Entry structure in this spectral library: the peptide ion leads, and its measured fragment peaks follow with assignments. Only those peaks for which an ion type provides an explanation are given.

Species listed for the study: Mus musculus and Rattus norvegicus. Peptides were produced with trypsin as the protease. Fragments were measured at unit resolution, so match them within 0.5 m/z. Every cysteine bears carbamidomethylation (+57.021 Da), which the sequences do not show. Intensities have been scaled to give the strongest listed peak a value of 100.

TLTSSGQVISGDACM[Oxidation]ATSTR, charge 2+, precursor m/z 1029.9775
1172.47 (rel. int. 100) = y11
1285.54 (rel. int. 63) = y12
1085.52 (rel. int. 44) = y10
869.51 (rel. int. 20) = b9-18
922.92 (rel. int. 19) = y18^2
913.36 (rel. int. 19) = y8
1384.78 (rel. int. 16) = y13
842.37 (rel. int. 14) = y7
1569.57 (rel. int. 13) = y15
1696.72 (rel. int. 12) = b17
887.46 (rel. int. 12) = b9
774.44 (rel. int. 12) = b8
974.59 (rel. int. 10) = b10
756.36 (rel. int. 10) = b8-18
1678.70 (rel. int. 9) = b17-18
363.34 (rel. int. 9) = y3
1021.10 (rel. int. 9) = precursor-18^2
464.23 (rel. int. 8) = y4
1595.63 (rel. int. 7) = b16
535.43 (rel. int. 7) = y5
1146.61 (rel. int. 7) = b12
1512.80 (rel. int. 7) = y14
682.28 (rel. int. 6) = y6
1524.74 (rel. int. 5) = b15
1783.79 (rel. int. 5) = b18
1217.68 (rel. int. 5) = b13
1884.72 (rel. int. 5) = b19
1154.57 (rel. int. 4) = y11-18
872.50 (rel. int. 4) = y17^2
Est. probability: 0.99

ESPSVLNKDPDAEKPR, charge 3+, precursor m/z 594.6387
406.83 (rel. int. 100) = y7^2
522.82 (rel. int. 37) = y14^3
952.37 (rel. int. 25) = b9-18
582.86 (rel. int. 15) = b11-18^2
642.03 (rel. int. 14) = y11^2
970.45 (rel. int. 12) = b9
783.58 (rel. int. 9) = y14^2
953.45 (rel. int. 9) = b9-18 iso1
585.14 (rel. int. 8) = y10^2
588.72 (rel. int. 6) = precursor-18^3
551.88 (rel. int. 5) = y15^3
971.41 (rel. int. 5) = b9 iso1
300.72 (rel. int. 5) = y5^2
464.12 (rel. int. 4) = y8^2
600.46 (rel. int. 4) = y5
400.23 (rel. int. 3) = y3
691.38 (rel. int. 2) = y12^2
735.14 (rel. int. 2) = y13^2
601.45 (rel. int. 1) = y5 iso1
Est. probability: 0.99

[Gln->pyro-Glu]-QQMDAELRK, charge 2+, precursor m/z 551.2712
616.37 (rel. int. 100) = y5
542.54 (rel. int. 55) = precursor-18^2
416.29 (rel. int. 41) = y3
731.43 (rel. int. 36) = y6
486.13 (rel. int. 34) = b4
240.07 (rel. int. 25) = b2
955.45 (rel. int. 23) = b8
617.38 (rel. int. 23) = y5 iso1
431.89 (rel. int. 16) = y7^2
371.21 (rel. int. 15) = b3
417.30 (rel. int. 15) = y3 iso1
308.82 (rel. int. 15) = y5^2
973.39 (rel. int. 14) = y8-17
545.39 (rel. int. 13) = y4
527.28 (rel. int. 13) = y4-18
539.24 (rel. int. 12) = b5-18
529.17 (rel. int. 10) = a5
956.43 (rel. int. 9) = b8 iso1
862.46 (rel. int. 9) = y7
422.84 (rel. int. 8) = y7-18^2
713.39 (rel. int. 8) = y6-18
303.22 (rel. int. 7) = y2
974.46 (rel. int. 6) = y8-17 iso1
366.32 (rel. int. 6) = y6^2
487.15 (rel. int. 6) = b4 iso1
399.26 (rel. int. 6) = y3-17
Est. probability: 0.99

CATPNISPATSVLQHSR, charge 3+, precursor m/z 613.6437
530.82 (rel. int. 100) = y15-18^3
753.85 (rel. int. 96) = y14^2
804.61 (rel. int. 77) = y15^2
607.70 (rel. int. 24) = precursor-18^3
333.05 (rel. int. 20) = b3
503.13 (rel. int. 17) = y14^3
536.80 (rel. int. 12) = y15^3
591.85 (rel. int. 11) = y11^2
232.05 (rel. int. 10) = b2
795.62 (rel. int. 9) = y15-18^2
548.45 (rel. int. 8) = y10^2
648.27 (rel. int. 8) = y12^2 or b13-18^2
745.12 (rel. int. 8) = y14-18^2
527.28 (rel. int. 5) = y4
705.40 (rel. int. 4) = y13^2
Est. probability: 0.99

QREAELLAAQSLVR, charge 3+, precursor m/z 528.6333
705.52 (rel. int. 100) = b13^2
599.32 (rel. int. 88) = b11^2
556.10 (rel. int. 57) = b10^2
655.87 (rel. int. 52) = b12^2
474.27 (rel. int. 37) = y4
420.75 (rel. int. 36) = b7^2
491.88 (rel. int. 35) = b9^2
274.21 (rel. int. 29) = y2
727.47 (rel. int. 24) = b6 or y7-17
456.35 (rel. int. 21) = b8^2 or y4-18
602.31 (rel. int. 20) = y5
387.33 (rel. int. 19) = y3
744.36 (rel. int. 19) = y7
646.92 (rel. int. 18) = b12-18^2
673.33 (rel. int. 17) = y6
429.28 (rel. int. 13) = y8^2
482.87 (rel. int. 13) = b9-18^2
Est. probability: 0.99